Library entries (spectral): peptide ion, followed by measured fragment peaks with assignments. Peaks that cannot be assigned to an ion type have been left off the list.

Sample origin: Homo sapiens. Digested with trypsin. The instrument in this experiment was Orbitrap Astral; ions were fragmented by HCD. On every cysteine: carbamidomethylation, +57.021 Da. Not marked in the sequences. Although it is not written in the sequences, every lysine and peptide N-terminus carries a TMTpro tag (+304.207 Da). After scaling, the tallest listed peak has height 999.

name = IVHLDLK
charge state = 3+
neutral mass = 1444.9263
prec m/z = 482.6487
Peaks
110.071/999 (immonium H),
517.366/788 (b2),
418.300/460 (b1),
451.318/379 (y1),
679.435/371 (y3),
327.715/317 (b3++),
441.772/314 (b5++),
564.402/180 (y2),
305.215/171 (whole tag),
390.301/158 (a1),
654.420/111 (b3),
384.256/52 (b4++),
792.512/46 (y4),
882.536/42 (b5),
366.179/42 (internal HLD)
Est. probability: 90%
Other contenders: LVHLDLK, 10%

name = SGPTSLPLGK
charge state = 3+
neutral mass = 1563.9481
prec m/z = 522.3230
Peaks
508.340/999 (y2),
718.479/846 (y4),
734.397/530 (b5),
183.149/495 (internal LP-CO),
716.386/458 (b5-H2O),
449.266/413 (b2),
847.485/378 (b6),
819.484/247 (a6),
305.213/235 (whole tag),
647.371/219 (b4),
621.421/198 (y3),
359.740/192 (y4++),
451.324/173 (y1),
211.143/138 (internal LP),
706.405/137 (a5),
392.245/123 (b1),
829.476/116 (b6-H2O),
619.371/114 (a4),
629.357/69 (b4-H2O),
171.111/59 (internal LG)
Est. probability: 99%

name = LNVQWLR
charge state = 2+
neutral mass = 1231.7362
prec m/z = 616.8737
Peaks
175.118/999 (y1),
759.467/570 (b4),
159.091/464 (immonium W),
532.344/430 (b2),
631.409/362 (b3),
418.299/236 (b1),
474.282/236 (y3),
457.253/191 (y3-NH3),
390.305/162 (a1),
602.337/161 (y4),
305.214/154 (whole tag),
798.430/144 (y6-NH3),
1058.624/142 (b6),
342.178/139 (internal NVQ),
158.092/133 (y1-NH3),
112.087/133 (immonium R-NH3),
585.313/129 (y4-NH3),
928.533/116 (b5-NH3),
288.202/104 (y2),
528.259/93 (internal NVQW),
271.176/93 (y2-NH3),
815.454/89 (y6)
Est. probability: 99%

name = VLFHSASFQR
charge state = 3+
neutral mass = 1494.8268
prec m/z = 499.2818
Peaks
110.071/999 (immonium H),
695.346/655 (y6),
664.434/424 (b3),
120.081/402 (immonium F),
517.364/343 (b2),
404.281/321 (b1),
608.314/230 (y5),
376.286/189 (a1),
832.408/177 (y7),
979.465/133 (y8),
407.700/92 (y7-H2O++),
175.119/90 (y1),
435.757/88 (b5-H2O++),
636.440/81 (a3),
537.275/77 (y4),
401.251/71 (b4++),
225.098/67 (internal HS),
285.133/61 (internal FH),
961.457/53 (y8-H2O),
493.281/51 (precursor-H2O+++),
678.326/51 (y6-NH3),
1092.557/43 (y9),
490.243/39 (y8++),
158.091/39 (y1-NH3),
207.111/39 (internal SF-CO),
815.383/37 (y7-NH3),
235.107/35 (internal SF),
489.373/35 (a2),
416.704/34 (y7++),
814.395/32 (y7-H2O),
286.152/32 (y2-NH3),
444.768/31 (b5++)
Est. probability: 99%